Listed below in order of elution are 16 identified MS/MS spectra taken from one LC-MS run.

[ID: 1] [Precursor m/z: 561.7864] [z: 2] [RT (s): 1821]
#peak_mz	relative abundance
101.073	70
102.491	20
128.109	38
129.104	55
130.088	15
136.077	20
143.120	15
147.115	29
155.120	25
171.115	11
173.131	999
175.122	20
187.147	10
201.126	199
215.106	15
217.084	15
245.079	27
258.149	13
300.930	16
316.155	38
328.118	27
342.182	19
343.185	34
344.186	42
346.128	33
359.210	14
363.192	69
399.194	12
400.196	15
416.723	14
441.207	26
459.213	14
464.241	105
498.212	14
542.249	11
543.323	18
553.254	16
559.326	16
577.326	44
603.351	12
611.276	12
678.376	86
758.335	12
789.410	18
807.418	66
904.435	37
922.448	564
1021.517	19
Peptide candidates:
#1 TVDETITSEK - secure
Calculated monoisotopic mass: 1121.5452 Da
Share of listed intensity explained: 84%
Observed mass: 1121.558 Da
Peak identities:
y1-H2O: 129.104
y1-NH3: 130.088
y1: 147.115
a2: 173.131
b2: 201.126
int. VD: 215.106
int. SE: 217.084
int. DE: 245.079
y2-H2O: 258.149
b3: 316.155
int. DET-H2O: 328.118
int. ETI: 344.186
int. DET: 346.128
y3: 363.192
int. DETI: 459.213
y4: 464.241
y5: 577.326
y6: 678.376
y7-H2O: 789.410
y7: 807.418
y8-H2O: 904.435
y8: 922.448
y9: 1021.517

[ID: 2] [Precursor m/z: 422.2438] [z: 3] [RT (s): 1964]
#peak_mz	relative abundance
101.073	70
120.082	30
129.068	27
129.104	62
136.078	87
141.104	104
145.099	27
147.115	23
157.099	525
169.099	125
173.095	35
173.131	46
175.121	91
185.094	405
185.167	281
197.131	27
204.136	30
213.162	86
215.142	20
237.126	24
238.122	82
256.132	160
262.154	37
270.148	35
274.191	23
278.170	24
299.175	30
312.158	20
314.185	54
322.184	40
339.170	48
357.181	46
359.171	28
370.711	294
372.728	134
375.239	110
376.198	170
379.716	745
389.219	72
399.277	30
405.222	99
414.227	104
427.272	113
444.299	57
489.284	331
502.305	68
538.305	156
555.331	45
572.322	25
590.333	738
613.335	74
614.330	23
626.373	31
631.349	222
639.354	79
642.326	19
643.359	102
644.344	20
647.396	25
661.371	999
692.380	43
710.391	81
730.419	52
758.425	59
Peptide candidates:
#1 KGAGIQATYTVR - probable
Calculated monoisotopic mass: 1263.6935 Da
Share of listed intensity explained: 15%
Observed mass: 1263.710 Da
Peak identities:
immonium Q: 101.073
b3-H2O++: 120.082
immonium Y: 136.078
b2-NH3: 169.099
y1: 175.121
y2: 274.191
b6++: 278.170
b4: 314.185
y3: 375.239
a5: 399.277
b5: 427.272
y4: 538.305
b6: 555.331
b7: 626.373
y5: 639.354
y6-H2O: 692.380
y6: 710.391

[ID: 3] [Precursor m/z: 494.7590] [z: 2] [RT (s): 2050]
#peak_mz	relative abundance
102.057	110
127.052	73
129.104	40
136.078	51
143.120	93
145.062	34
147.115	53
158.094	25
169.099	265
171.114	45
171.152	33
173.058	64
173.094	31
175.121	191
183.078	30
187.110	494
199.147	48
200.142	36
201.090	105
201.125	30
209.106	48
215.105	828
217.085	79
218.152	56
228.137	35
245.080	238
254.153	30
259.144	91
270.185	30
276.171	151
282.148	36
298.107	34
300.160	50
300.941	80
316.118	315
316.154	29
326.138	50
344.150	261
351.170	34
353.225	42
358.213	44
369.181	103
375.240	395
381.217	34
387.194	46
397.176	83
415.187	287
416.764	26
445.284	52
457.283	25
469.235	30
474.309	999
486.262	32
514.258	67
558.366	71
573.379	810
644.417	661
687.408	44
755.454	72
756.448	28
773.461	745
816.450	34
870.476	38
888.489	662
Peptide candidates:
#1 GDEEINIAK - probable
Calculated monoisotopic mass: 987.4873 Da
Share of listed intensity explained: 6%
Observed mass: 987.503 Da
Peak identities:
immonium E: 102.057
y1-H2O: 129.104
a2: 145.062
y1: 147.115
b2: 173.058
y2-H2O: 200.142
y2-NH3: 201.125
y2: 218.152
y4: 445.284
y5: 558.366
y6: 687.408
y7: 816.450
Another precursor seems to contribute: VDEAVVVTR, charge 2, m/z 494.28; its peaks: y1 175.121, b2 215.105, y2 276.171, b3 344.150, y3 375.240, b4 415.187, y4 474.309, b5 514.258, y5 573.379, y6 644.417, y7 773.461, y8 888.489

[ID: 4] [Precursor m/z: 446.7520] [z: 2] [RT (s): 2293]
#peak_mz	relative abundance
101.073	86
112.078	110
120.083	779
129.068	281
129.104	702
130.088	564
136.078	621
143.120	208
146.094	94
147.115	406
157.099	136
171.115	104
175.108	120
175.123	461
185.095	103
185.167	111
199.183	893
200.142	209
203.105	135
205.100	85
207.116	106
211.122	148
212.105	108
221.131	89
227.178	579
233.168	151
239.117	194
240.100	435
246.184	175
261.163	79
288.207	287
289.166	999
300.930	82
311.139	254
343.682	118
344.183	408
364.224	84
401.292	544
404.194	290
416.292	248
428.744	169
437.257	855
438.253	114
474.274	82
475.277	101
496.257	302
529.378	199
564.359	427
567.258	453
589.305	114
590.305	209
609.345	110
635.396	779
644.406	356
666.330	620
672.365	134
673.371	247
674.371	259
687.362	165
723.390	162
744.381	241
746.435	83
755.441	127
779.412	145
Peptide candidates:
#1 M[+15.9949]TDLGIVK - probable
Calculated monoisotopic mass: 891.4736 Da
Share of listed intensity explained: 16%
Observed mass: 891.489 Da
Peak identities:
y1-H2O: 129.104
y1-NH3: 130.088
y1: 147.115
b2-CH4SO: 185.095
y2: 246.184
y7-H2O++: 364.224
y4: 416.292
y5: 529.378
y6: 644.406

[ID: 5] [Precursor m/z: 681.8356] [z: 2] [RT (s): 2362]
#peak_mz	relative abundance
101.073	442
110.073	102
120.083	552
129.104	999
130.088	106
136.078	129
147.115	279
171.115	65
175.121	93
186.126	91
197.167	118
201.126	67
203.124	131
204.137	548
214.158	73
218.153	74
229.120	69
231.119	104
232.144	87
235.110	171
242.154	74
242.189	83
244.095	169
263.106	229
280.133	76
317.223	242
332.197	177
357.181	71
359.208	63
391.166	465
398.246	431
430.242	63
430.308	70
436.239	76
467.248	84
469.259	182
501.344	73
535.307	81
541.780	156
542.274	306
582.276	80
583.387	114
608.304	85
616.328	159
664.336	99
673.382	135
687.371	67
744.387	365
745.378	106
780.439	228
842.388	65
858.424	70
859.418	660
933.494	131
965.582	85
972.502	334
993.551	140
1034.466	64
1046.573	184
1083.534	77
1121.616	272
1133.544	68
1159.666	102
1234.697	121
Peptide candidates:
#1 FDQLDGAFHNAK - secure
Calculated monoisotopic mass: 1361.6364 Da
Share of listed intensity explained: 58%
Observed mass: 1361.657 Da
Peak identities:
immonium Q: 101.073
immonium H: 110.073
immonium F: 120.083
y1-H2O: 129.104
y1-NH3: 130.088
y1: 147.115
y2-NH3: 201.126
int. QL-CO: 214.158
y2: 218.153
int. LD: 229.120
a2: 235.110
int. QL: 242.154
int. DQ: 244.095
b2: 263.106
y3: 332.197
int. DQL: 357.181
b3: 391.166
y4: 469.259
y10-H2O++: 541.780
y10-NH3++: 542.274
y11++: 608.304
y5: 616.328
y6: 687.371
y7: 744.387
y8-NH3: 842.388
y8: 859.418
y9: 972.502
y10-NH3: 1083.534
Another precursor seems to contribute: KIQSNYQALIGK, charge 2, m/z 681.90; its peaks: y2 204.137, b2 242.189, y3 317.223, y4 430.308, y5 501.344, b8 933.494, y9 993.551, b9 1046.573, y10 1121.616, b10 1159.666, y11 1234.697

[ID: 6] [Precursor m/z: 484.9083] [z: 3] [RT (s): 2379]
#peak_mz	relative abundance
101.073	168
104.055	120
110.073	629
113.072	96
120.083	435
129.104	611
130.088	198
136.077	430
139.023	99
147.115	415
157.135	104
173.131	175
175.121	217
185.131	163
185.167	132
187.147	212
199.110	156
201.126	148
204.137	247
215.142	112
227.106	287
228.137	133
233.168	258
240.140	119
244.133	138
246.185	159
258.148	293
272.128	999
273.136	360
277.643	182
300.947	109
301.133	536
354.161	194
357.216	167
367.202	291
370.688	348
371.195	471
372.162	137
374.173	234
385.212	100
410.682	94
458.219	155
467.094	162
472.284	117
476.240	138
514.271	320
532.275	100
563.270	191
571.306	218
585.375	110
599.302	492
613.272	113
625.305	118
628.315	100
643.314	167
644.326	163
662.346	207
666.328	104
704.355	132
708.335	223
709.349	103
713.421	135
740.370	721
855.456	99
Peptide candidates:
#1 HYANINPEFYGK - secure
Calculated monoisotopic mass: 1451.6834 Da
Share of listed intensity explained: 51%
Observed mass: 1451.703 Da
Peak identities:
immonium H: 110.073
immonium F: 120.083
y1-H2O: 129.104
y1-NH3: 130.088
immonium Y: 136.077
y1: 147.115
int. PE-CO: 199.110
y2: 204.137
int. PE: 227.106
int. NI: 228.137
a2: 273.136
b2: 301.133
b3-H2O: 354.161
y3: 367.202
y6++: 370.688
int. PEF: 374.173
y4: 514.271
y9-H2O++: 532.275
a5: 571.306
b5: 599.302
y5-H2O: 625.305
y5: 643.314
y6: 740.370

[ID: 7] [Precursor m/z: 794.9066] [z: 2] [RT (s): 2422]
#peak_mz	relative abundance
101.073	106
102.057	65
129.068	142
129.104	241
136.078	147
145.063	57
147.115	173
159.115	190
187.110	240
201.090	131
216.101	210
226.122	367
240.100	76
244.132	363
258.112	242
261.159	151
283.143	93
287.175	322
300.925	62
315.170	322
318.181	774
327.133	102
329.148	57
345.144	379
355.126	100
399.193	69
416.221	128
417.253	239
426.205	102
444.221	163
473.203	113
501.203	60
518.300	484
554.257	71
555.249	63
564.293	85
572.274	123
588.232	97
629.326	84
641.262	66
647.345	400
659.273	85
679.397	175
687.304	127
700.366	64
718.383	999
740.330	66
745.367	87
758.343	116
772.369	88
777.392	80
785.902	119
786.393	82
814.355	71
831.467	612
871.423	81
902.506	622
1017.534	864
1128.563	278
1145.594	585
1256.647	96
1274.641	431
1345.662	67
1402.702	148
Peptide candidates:
#1 VSGAEQDALAETVGNK - secure
Calculated monoisotopic mass: 1587.7740 Da
Share of listed intensity explained: 85%
Observed mass: 1587.799 Da
Peak identities:
immonium Q: 101.073
immonium E: 102.057
int. GA: 129.068
y1-H2O: 129.104
int. SG: 145.063
y1: 147.115
a2: 159.115
b2: 187.110
int. AE: 201.090
int. SGA: 216.101
b3-H2O: 226.122
int. EQ-H2O: 240.100
b3: 244.132
int. EQ: 258.112
y2: 261.159
a4: 287.175
b4: 315.170
y3: 318.181
int. AEQ: 329.148
int. SGAE: 345.144
y4: 417.253
b5-H2O: 426.205
y5: 518.300
b6-NH3: 555.249
y11-H2O++: 564.293
b6: 572.274
y6: 647.345
b7: 687.304
y7-H2O: 700.366
y7: 718.383
b8-H2O: 740.330
y15++: 745.367
b8: 758.343
precursor-H2O++: 785.902
precursor-NH3++: 786.393
y8: 831.467
b9: 871.423
y9: 902.506
y10: 1017.534
y11-NH3: 1128.563
y11: 1145.594
y12: 1274.641
y14: 1402.702

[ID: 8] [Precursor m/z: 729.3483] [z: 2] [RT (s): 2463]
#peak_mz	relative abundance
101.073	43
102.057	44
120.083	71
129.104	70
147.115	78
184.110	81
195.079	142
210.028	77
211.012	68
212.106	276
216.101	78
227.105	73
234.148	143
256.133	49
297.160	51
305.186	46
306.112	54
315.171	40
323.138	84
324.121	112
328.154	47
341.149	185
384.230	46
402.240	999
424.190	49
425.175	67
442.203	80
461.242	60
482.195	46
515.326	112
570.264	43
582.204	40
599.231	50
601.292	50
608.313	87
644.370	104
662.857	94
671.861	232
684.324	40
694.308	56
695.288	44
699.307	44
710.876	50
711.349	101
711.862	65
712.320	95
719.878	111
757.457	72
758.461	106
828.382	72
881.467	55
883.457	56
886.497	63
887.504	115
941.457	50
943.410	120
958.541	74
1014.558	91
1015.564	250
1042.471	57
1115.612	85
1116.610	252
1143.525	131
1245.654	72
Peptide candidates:
#1 NTVTVDSYGSGMAR - probable
Calculated monoisotopic mass: 1456.6616 Da
Share of listed intensity explained: 9%
Observed mass: 1456.682 Da
Peak identities:
b2: 216.101
b3-H2O: 297.160
b3: 315.171
y8: 828.382
y9: 943.410
y10: 1042.471
y11: 1143.525
Another precursor seems to contribute: NPQTGAEIEIPASK, charge 2, m/z 727.89; its peaks: y1 147.115, b2 212.106, y2 234.148, y3 305.186, y4 402.240, y5 515.326, y6 644.370, y7 757.457, y8 886.497, y10 1014.558, y11 1115.612

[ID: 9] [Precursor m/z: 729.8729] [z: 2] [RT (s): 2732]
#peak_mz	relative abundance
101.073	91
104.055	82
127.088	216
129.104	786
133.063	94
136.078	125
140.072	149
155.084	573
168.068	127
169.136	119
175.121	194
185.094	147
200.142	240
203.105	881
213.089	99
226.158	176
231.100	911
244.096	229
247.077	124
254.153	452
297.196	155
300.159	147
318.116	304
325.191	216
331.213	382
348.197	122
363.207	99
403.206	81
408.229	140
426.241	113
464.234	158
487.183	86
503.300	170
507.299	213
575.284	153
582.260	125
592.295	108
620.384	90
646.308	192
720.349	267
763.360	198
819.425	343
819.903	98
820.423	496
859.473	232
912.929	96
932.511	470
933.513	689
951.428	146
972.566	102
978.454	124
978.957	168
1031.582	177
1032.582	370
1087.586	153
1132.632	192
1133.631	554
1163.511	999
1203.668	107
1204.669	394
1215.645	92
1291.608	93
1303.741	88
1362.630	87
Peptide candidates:
#1 DQQDIENLGGTLR - probable
Calculated monoisotopic mass: 1457.7110 Da
Share of listed intensity explained: 9%
Observed mass: 1457.731 Da
Peak identities:
immonium Q: 101.073
y1: 175.121
b2: 244.096
b4: 487.183
y5: 503.300
b5-H2O: 582.260
y8: 859.473
y9: 972.566
y10: 1087.586
y11: 1215.645
Another precursor seems to contribute: GPVATVLVQQGTMR, charge 2, m/z 728.91; its peaks: b2 155.084, b3 254.153, b4 325.191, b5 426.241, y4 464.234, y5 592.295, y6 720.349, y7 819.425, y8 932.511, y9 1031.582, y10 1132.632, y11 1203.668

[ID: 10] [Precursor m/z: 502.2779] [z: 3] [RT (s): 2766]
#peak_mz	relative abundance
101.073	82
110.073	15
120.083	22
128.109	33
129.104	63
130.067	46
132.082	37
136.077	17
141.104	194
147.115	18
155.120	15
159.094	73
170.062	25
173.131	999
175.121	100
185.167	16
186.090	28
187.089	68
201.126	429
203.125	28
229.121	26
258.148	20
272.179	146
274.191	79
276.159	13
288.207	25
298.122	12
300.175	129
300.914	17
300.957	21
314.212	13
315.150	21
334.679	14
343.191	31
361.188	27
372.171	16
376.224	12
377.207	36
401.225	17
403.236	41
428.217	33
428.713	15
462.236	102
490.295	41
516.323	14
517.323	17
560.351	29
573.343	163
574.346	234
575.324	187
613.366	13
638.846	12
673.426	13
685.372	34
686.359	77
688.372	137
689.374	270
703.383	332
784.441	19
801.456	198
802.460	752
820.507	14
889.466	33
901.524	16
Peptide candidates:
#1 KIQGWSDSLLTEK - probable
Calculated monoisotopic mass: 1503.7933 Da
Share of listed intensity explained: 5%
Observed mass: 1503.812 Da
Peak identities:
y1-H2O: 129.104
y2-NH3++: 130.067
y1: 147.115
immonium W: 159.094
y2-H2O: 258.148
y2: 276.159
y3: 377.207
y4: 490.295

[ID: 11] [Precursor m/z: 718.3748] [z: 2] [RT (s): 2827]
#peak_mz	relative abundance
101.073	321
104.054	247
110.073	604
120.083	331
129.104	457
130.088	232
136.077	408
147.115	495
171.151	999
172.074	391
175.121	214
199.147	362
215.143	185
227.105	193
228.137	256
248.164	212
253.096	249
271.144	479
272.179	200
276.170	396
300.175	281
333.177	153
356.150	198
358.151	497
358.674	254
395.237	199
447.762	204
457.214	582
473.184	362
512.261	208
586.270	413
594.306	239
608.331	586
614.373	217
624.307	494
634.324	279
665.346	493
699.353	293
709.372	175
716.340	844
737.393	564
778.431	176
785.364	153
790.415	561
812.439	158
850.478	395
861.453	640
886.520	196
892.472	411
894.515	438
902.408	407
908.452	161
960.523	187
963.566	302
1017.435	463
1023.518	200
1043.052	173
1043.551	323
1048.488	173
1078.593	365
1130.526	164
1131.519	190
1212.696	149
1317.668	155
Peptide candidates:
#1 YGHDLILGGDFTK - secure
Calculated monoisotopic mass: 1434.7143 Da
Share of listed intensity explained: 38%
Observed mass: 1434.735 Da
Peak identities:
immonium H: 110.073
immonium F: 120.083
y1-H2O: 129.104
y1-NH3: 130.088
immonium Y: 136.077
y1: 147.115
int. LGG: 228.137
y2: 248.164
b3: 358.151
y3: 395.237
b4: 473.184
b10-H2O++: 512.261
b5: 586.270
y11++: 608.331
y6: 624.307
b6: 699.353
precursor-H2O++: 709.372
y7: 737.393
b7: 812.439
y8: 850.478
y9: 963.566
y10: 1078.593
Another precursor seems to contribute: HISAGQALNMLDGEPNNDTR, charge 3, m/z 718.35; its peaks: y1 175.121, y2 276.170, b6 594.306, b7 665.346, y6 716.340, b8 778.431, b9 892.472, y8 902.408, y9 1017.435, b10 1023.518, y10 1130.526

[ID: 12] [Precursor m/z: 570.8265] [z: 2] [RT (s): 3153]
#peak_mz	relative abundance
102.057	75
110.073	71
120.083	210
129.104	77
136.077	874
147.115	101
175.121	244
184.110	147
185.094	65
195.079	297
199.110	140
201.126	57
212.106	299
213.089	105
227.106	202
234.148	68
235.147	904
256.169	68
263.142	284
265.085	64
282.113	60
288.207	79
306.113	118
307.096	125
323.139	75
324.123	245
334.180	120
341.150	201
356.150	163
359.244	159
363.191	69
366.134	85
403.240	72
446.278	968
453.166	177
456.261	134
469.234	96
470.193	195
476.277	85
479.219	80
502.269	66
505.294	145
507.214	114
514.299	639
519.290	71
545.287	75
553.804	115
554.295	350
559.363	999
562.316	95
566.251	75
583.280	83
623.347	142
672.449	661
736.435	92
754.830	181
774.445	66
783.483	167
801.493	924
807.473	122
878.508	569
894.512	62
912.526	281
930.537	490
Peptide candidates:
#1 YVAAIFLESK - secure
Calculated monoisotopic mass: 1139.6227 Da
Share of listed intensity explained: 28%
Observed mass: 1139.638 Da
Peak identities:
immonium E: 102.057
immonium F: 120.083
y1-H2O: 129.104
immonium Y: 136.077
y1: 147.115
y2: 234.148
a2: 235.147
int. AAI: 256.169
b2: 263.142
b3: 334.180
y3: 363.191
int. AAIF: 403.240
y4: 476.277
precursor-NH3++: 562.316
y5: 623.347
y6: 736.435
y7: 807.473
y8: 878.508
Another precursor seems to contribute: NPEELISALR, charge 2, m/z 571.32; its peaks: y1 175.121, b2 212.106, y2 288.207, b3 341.150, y3 359.244, y4 446.278, b4 470.193, y5 559.363, b5 583.280, y6 672.449, y7 801.493, y8 930.537

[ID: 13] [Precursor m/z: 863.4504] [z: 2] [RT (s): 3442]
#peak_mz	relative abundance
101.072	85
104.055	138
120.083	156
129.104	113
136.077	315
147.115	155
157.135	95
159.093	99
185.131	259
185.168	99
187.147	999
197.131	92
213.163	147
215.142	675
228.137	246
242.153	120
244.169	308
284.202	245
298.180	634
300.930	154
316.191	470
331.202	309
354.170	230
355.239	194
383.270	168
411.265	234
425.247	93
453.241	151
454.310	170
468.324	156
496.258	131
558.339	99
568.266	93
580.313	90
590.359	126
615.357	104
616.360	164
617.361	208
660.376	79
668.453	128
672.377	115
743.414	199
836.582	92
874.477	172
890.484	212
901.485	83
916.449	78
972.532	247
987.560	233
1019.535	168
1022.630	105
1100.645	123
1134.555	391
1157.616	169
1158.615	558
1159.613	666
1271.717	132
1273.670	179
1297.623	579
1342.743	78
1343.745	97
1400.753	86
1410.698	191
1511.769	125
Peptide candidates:
#1 TLTIYDEFANNLSPK - secure
Calculated monoisotopic mass: 1724.8621 Da
Share of listed intensity explained: 49%
Observed mass: 1724.886 Da
Peak identities:
immonium F: 120.083
y1-H2O: 129.104
immonium Y: 136.077
y1: 147.115
a2: 187.147
b2-H2O: 197.131
b2: 215.142
int. NL: 228.137
y2: 244.169
b3-H2O: 298.180
b3: 316.191
y3: 331.202
b4-H2O: 411.265
y6: 672.377
y7: 743.414
y8: 890.484
y9: 1019.535
y10: 1134.555
y11: 1297.623
y12: 1410.698
y13: 1511.769
Another precursor seems to contribute: LVAVALPQGDMALNIAK, charge 2, m/z 862.50; its peaks: b2 213.163, b3 284.202, b4 383.270, b5 454.310, y11 1157.616

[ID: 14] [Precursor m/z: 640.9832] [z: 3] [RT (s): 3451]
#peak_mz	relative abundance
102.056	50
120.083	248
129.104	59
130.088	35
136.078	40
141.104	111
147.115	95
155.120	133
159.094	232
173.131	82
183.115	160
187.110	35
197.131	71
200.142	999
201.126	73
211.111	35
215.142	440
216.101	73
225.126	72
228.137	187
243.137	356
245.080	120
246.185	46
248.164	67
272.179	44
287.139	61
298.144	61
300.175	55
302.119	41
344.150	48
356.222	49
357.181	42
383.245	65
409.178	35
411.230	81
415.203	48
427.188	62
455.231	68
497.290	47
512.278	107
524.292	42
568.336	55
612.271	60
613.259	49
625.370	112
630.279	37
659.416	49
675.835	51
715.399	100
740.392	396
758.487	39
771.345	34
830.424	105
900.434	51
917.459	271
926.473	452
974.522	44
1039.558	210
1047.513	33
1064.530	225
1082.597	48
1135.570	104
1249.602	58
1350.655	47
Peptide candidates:
#1 NIEDVTNAFSDFANHVK - secure
Calculated monoisotopic mass: 1919.9014 Da
Share of listed intensity explained: 41%
Observed mass: 1919.928 Da
Peak identities:
immonium E: 102.056
immonium F: 120.083
y1-H2O: 129.104
y1-NH3: 130.088
y1: 147.115
a2: 200.142
b2-NH3: 211.111
b2: 228.137
y2: 246.185
int. TNA: 287.139
int. EDV: 344.150
b3: 357.181
y3: 383.245
y4: 497.290
y12++: 675.835
y6: 715.399
y7: 830.424
y8-NH3: 900.434
y8: 917.459
y9-NH3: 1047.513
y9: 1064.530
y10: 1135.570
y11: 1249.602
y12: 1350.655
Another precursor seems to contribute: ELLWDLTYTK, charge 2, m/z 641.35; its peaks: b2 243.137, y2 248.164, b3 356.222, y3 411.230, y4 512.278, y6 740.392, y7 926.473, y8 1039.558

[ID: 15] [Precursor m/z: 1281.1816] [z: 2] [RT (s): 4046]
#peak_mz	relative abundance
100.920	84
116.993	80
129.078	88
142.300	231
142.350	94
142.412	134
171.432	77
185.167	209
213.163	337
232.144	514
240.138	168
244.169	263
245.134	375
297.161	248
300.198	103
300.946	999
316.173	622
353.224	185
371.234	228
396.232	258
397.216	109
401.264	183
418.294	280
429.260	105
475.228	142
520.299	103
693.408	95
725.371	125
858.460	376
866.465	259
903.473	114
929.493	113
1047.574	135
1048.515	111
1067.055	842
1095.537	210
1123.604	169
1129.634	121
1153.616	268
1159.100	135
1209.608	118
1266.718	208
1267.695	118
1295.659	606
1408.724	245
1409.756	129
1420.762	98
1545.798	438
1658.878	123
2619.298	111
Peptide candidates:
#1 LMALPVDYLHLSLNDAFQTPFR - probable
Calculated monoisotopic mass: 2560.3148 Da
Share of listed intensity explained: 45%
Observed mass: 2560.349 Da
Peak identities:
b2: 245.134
b3: 316.173
a4: 401.264
b4: 429.260
y4: 520.299
int. PVDYLH: 725.371
y7: 866.465
b8: 903.473
y18++: 1067.055
y9: 1095.537
y19++: 1123.604
b10: 1153.616
y20++: 1159.100
b11: 1266.718
y11: 1295.659
y12: 1408.724
y13: 1545.798
y14: 1658.878

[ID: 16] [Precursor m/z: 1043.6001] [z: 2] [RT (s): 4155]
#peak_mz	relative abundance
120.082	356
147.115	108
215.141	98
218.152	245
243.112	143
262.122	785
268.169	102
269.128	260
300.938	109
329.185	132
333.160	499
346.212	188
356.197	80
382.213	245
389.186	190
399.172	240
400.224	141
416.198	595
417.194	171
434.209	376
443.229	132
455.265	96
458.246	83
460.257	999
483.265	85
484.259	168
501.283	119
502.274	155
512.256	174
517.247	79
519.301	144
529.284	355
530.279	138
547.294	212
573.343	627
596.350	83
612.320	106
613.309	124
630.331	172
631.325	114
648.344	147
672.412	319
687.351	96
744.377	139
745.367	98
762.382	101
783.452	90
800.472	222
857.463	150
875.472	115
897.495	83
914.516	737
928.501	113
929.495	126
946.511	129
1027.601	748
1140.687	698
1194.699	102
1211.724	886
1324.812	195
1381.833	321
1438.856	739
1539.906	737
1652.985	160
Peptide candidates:
#1 FNATLTGGLALLNQVINQAK - secure
Calculated monoisotopic mass: 2085.1582 Da
Share of listed intensity explained: 83%
Observed mass: 2085.186 Da
Peak identities:
immonium F: 120.082
y1: 147.115
int. TL: 215.141
y2: 218.152
int. NQ: 243.112
b2: 262.122
y3-NH3: 329.185
b3: 333.160
y3: 346.212
int. LNQ: 356.197
int. NATL: 400.224
b4-H2O: 416.198
b4: 434.209
y4-NH3: 443.229
int. LNQV: 455.265
y4: 460.257
a5: 519.301
b5-H2O: 529.284
b5: 547.294
y5: 573.343
b6-H2O: 630.331
b6: 648.344
y6: 672.412
b7-H2O: 687.351
b8-H2O: 744.377
b8-NH3: 745.367
b8: 762.382
y7-NH3: 783.452
y7: 800.472
b9-H2O: 857.463
b9: 875.472
y8-NH3: 897.495
y8: 914.516
b10-H2O: 928.501
b10: 946.511
y9: 1027.601
y10: 1140.687
y11-NH3: 1194.699
y11: 1211.724
y12: 1324.812
y13: 1381.833
y14: 1438.856
y15: 1539.906
y16: 1652.985

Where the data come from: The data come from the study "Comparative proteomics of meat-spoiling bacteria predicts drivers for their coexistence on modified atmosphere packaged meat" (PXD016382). Experimental condition: material: bacterial cells; medium: meat simulation medium; time: exponential growth phase. enzyme=trypsin. Peptides were fragmented with HCD and the spectra were recorded on Q Exactive HF-X.